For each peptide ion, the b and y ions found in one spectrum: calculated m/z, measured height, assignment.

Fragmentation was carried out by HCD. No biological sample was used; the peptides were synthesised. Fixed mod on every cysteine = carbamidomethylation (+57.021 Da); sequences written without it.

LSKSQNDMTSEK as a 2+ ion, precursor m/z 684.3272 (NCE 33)
147.113 17 y1
201.123 7 b2
276.155 9 y2
329.218 7 b3
363.187 19 y3
416.250 11 b4
464.235 17 y4
544.309 3 b5
584.269 68 y10++
595.276 17 y5
627.785 59 y11++
658.352 1 b6
710.303 11 y6
773.379 7 b7
824.345 25 y7
904.419 3 b8
952.404 21 y8
1005.467 4 b9
1039.436 100 y9
1092.499 1 b10
1167.531 12 y10
1221.542 3 b11
1254.563 4 y11

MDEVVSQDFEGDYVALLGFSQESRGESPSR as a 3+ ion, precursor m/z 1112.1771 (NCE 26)
175.119 4 y1
247.075 30 b2
376.117 99 b3
438.220 1 y8++
446.236 7 y4
475.186 100 b4
574.254 36 b5
610.287 3 y11++
632.300 2 y6
661.286 8 b6
683.821 3 y12++
712.332 16 y13++
768.874 6 y14++
789.345 5 b7
825.416 4 y15++
860.934 12 y16++
875.433 2 y8
904.372 5 b8
910.469 5 y17++
992.000 16 y18++
1049.514 5 y19++
1078.024 24 y20++
1142.546 17 y21++
1216.080 22 y22++
1273.593 32 y23++
1337.623 17 y24++
1381.139 66 y25++
1423.656 3 y13
1430.673 25 y26++

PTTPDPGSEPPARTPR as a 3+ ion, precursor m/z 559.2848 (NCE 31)
175.119 1 y1
199.108 5 b2
272.172 1 y2
300.155 3 b3
373.219 1 y3
397.735 13 y7++
462.257 1 y8++
505.773 1 y9++
512.235 2 b5
534.283 2 y10++
582.810 100 y11++
640.323 4 y12++
688.849 26 y13++
697.410 1 y6
739.373 10 y14++
789.897 8 y15++
794.463 2 y7
882.384 1 b9
1164.612 1 y11

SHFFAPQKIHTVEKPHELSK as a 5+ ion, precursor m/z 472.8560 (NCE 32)
147.113 20 y1
225.098 95 b2
234.145 20 y2
280.164 2 y7+++
307.169 2 y5++
347.229 12 y3
355.695 20 y6++
356.201 8 y9+++
372.167 100 b3
389.884 3 y10+++
398.545 3 b10+++
408.195 2 b7++
419.743 8 y7++
435.570 7 y11+++
476.271 16 y4
484.264 7 y8++
515.963 10 y13+++
519.235 73 b4
533.798 11 y9++
558.649 3 y14+++
583.314 5 b15+++
584.322 13 y10++
590.272 46 b5
591.000 49 y15+++
597.314 5 b10++
613.330 11 y5
614.679 4 y16+++
652.852 12 y11++
709.394 11 y12++
710.383 51 y6
773.441 10 y13++
837.470 5 y14++
838.478 8 y7
885.997 3 y15++
967.521 9 y8
1066.589 4 y9
1167.637 3 y10

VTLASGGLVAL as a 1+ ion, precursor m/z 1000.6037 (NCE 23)
203.139 1 y2
302.207 1 y3
314.207 1 b3
385.245 3 b4
415.292 1 y4
472.277 2 b5
529.334 5 y6
586.320 13 b7
616.366 11 y7
687.404 7 y8
699.404 73 b8
798.472 100 b9
800.488 5 y9
869.509 56 b10
901.535 1 y10

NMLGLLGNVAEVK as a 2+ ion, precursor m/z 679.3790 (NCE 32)
147.113 12 y1
246.091 72 b2
246.181 15 y2
359.175 45 b3
375.224 8 y3
416.196 22 b4
446.261 23 y4
471.785 2 y9++
529.280 8 b5
545.329 8 y5
642.364 3 b6
659.372 8 y6
716.394 80 y7
829.478 58 y8
942.562 22 y9
999.583 100 y10
1112.667 40 y11

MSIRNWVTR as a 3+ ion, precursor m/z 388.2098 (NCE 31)
175.119 16 y1
219.080 2 b2
276.167 13 y2
375.235 9 y3
416.233 7 y6++
472.775 18 y7++
516.291 100 y8++
561.314 5 y4
602.308 2 b5
675.357 10 y5
788.387 1 b6

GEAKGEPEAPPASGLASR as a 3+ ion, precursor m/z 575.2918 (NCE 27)
175.119 1 y1
187.071 1 b2
252.150 1 y5++
258.108 1 b3
262.151 1 y2
295.666 1 y6++
333.188 1 y3
335.164 1 b7++
379.711 7 y8++
386.203 1 b4
399.685 3 b8++
428.238 100 y9++
435.204 4 b9++
443.225 1 b5
446.272 1 y4
463.756 2 y10++
483.730 3 b10++
503.294 3 y5
532.256 1 b11++
567.775 1 b12++
572.267 6 b6
576.804 1 y12++
590.326 5 y6
611.291 1 b13++
639.802 1 b14++
641.325 1 y13++
661.363 3 y7
669.320 1 b7
696.344 1 b15++
731.862 1 b16++
758.416 26 y8
769.402 1 y16++
798.363 8 b8
855.468 10 y9
869.400 31 b9
926.505 1 y10
966.453 1 b10
1134.543 1 b12

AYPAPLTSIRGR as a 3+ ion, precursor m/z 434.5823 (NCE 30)
175.119 5 y1
232.140 1 y2
235.108 5 b2
294.682 1 y5++
345.206 3 y6++
401.748 4 y7++
450.275 100 y8++
485.793 24 y9++
501.326 1 y4
534.320 72 y10++
588.358 1 y5
689.405 3 y6
802.489 1 y7
899.542 3 y8

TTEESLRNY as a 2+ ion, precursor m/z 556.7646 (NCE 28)
182.081 5 y1
203.103 42 b2
296.124 5 y2
326.674 1 y5++
332.145 4 b3
391.196 1 y6++
409.206 1 b7++
452.225 15 y3
455.717 2 y7++
461.188 4 b4
466.228 2 b8++
506.241 6 y8++
565.309 13 y4
652.341 44 y5
661.304 1 b6
781.384 55 y6
817.405 7 b7
910.427 100 y7
931.448 4 b8
1011.474 8 y8